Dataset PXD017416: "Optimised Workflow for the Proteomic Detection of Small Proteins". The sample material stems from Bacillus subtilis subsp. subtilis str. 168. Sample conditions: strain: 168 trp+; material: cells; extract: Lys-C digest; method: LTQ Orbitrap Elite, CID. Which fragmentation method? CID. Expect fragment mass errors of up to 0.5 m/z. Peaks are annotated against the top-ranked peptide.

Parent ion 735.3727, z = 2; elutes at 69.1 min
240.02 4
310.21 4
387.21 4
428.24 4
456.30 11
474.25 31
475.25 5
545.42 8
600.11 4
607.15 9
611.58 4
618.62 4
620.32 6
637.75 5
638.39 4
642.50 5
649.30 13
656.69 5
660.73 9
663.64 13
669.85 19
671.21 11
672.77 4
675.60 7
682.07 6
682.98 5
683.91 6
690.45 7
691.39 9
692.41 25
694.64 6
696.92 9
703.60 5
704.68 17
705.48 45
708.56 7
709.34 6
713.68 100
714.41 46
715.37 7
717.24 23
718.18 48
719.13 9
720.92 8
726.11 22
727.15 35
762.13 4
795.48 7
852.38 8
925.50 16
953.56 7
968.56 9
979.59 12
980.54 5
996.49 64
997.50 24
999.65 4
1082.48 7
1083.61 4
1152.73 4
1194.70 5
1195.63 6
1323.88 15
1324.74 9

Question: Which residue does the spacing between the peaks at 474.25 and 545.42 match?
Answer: Taking the difference yields 71.17, in agreement with alanine (A), residue mass 71.04.

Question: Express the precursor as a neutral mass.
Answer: 1468.731 Da. Working: subtract the proton mass 1.00728 from the m/z, then multiply by 2.

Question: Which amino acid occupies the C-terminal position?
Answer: K, that is, lysine.

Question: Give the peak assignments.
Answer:
ion	m/z
y4	474.25
y5 +A	545.42
y6 +Y	708.56
y7 +S	795.48
y8 +G	852.38
y9 +F	999.65
y11++ +GR	607.15
y12++ +I	663.64
b8	925.50
b9 +A	996.49
b12 +PTE	1323.88
y4-H2O	456.30
y6-H2O	690.45
y6-NH3	691.39
y11-NH3	1195.63
b2-H2O	240.02
b9-NH3	979.59
a9	968.56
y4 iso1	475.25
b9-NH3 iso1	980.54
b9 iso1	997.50
b12 iso1	1324.74

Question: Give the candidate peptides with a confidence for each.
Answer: (+43.01)-TIGRFGSYAPTEK - 0.85

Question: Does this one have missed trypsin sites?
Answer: Cleavage was missed after R4, for a total of 1.

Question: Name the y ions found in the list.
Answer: y4, y5, y6, y7, y8, y9, y11 and y12.